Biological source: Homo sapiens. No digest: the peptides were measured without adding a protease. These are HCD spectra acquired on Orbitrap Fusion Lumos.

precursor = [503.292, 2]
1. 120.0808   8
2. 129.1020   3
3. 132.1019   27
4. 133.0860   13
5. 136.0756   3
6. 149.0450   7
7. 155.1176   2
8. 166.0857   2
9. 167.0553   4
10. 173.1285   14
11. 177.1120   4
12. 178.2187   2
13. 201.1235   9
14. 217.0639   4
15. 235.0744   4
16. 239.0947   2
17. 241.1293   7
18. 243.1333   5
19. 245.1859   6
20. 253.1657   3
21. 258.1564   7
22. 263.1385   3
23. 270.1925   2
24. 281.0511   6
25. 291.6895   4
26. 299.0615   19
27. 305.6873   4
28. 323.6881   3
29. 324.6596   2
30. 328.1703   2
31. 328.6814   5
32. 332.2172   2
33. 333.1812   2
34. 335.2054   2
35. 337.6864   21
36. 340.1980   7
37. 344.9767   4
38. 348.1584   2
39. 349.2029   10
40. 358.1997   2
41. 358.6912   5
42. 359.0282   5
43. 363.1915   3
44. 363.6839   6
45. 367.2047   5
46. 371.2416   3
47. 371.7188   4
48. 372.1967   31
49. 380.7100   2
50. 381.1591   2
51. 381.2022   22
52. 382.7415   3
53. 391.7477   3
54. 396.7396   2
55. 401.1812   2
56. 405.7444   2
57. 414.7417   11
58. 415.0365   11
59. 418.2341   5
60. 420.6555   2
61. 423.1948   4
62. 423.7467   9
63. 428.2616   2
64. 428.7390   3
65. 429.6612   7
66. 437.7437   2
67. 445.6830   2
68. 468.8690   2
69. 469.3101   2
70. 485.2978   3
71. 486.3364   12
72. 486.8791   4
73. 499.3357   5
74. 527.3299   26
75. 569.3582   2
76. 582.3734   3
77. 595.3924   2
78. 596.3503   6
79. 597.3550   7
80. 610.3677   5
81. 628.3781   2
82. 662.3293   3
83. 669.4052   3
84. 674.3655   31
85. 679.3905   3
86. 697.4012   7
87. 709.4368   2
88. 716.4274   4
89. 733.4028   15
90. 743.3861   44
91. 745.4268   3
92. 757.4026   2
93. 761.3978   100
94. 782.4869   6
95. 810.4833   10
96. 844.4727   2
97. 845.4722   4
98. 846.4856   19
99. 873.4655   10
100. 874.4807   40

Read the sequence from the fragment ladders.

The neutral mass of the precursor (m/z 503.292, 2+) is 1004.569 Da.

y ladder from the C-terminus, baseline water + proton = 19.018:
y1 132.1019: +113.0841 = L/I
y2 245.1859: +113.0840 = L/I
y3 332.2172: +87.0313 = S
Remainder from the last y ion to MH+: 673.36 = a gap of unknown composition

From the N-terminus, the b series, with one proton (1.007) as its origin:
b2 258.1564: +257.1491 = a gap, perhaps E + K, or R + T
b3 371.2416: +113.0852 = L/I
b4 428.2616: +57.0200 = G
b5 527.3299: +99.0683 = V
b6 674.3655: +147.0356 = M(+15.99)
b7 761.3978: +87.0323 = S
b8 874.4807: +113.0829 = L/I
Delta (MH+ - H2O - last b): 113.09 = L/I

These steps get as far as [257.1491]LGVM[+15.9949]SLL, leaving the gaps open. I and L are not distinguished.

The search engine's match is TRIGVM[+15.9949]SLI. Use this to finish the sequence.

TR accounts for the 257.1491 gap (calc. 257.149).
The whole peptide comes to 1004.569 Da, against 1004.569 measured.

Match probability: 99%
Marked peaks: y1 at 132.10; internal SL-CO at 173.13; internal SL at 201.12; internal M[+15.9949]S-H2O at 217.06; internal M[+15.9949]S at 235.07; b2-NH3 at 241.13; y2 at 245.19; b2 at 258.16; internal RI at 270.19; b6-H2O^2 at 328.68; y3 at 332.22; b6^2 at 337.69; internal M[+15.9949]SL at 348.16; b3 at 371.24; b7-H2O^2 at 372.20; b7^2 at 381.20; b4 at 428.26; b8-H2O^2 at 428.74; b8^2 at 437.74; a5 at 499.34; b5 at 527.33; b6-CH4SO at 610.37; b6 at 674.37; b7-CH4SO at 697.40; a7 at 733.40; b7-H2O at 743.39; b7 at 761.40; b8-CH4SO at 810.48; a8 at 846.49; b8 at 874.48